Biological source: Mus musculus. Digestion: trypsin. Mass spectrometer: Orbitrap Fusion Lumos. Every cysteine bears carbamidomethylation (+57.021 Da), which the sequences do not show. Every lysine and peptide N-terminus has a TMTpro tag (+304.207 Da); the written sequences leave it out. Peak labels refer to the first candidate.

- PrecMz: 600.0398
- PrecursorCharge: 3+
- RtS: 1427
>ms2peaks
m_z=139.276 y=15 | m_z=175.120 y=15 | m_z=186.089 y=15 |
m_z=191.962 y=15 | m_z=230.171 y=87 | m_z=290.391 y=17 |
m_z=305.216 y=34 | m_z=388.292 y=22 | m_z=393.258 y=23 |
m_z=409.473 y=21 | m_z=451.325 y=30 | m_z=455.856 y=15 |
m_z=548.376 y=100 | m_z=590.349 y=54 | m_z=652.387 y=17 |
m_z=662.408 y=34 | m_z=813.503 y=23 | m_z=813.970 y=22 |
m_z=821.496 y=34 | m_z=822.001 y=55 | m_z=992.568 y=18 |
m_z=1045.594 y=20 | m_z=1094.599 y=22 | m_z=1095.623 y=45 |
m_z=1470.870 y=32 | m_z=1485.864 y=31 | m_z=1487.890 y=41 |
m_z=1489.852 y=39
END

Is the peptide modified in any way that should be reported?
No, none to report.

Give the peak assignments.
451.325 y1
548.376 y2
662.408 y3
590.349 b3
305.216 intact tag

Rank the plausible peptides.
GLDNKNPK
Chance of being right: 95%

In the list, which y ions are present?
y1, y2 and y3.

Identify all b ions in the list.
b3.

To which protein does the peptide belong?
Cytoskeleton-associated protein 5 (Ckap5, A2AGT5), residues 132 to 139.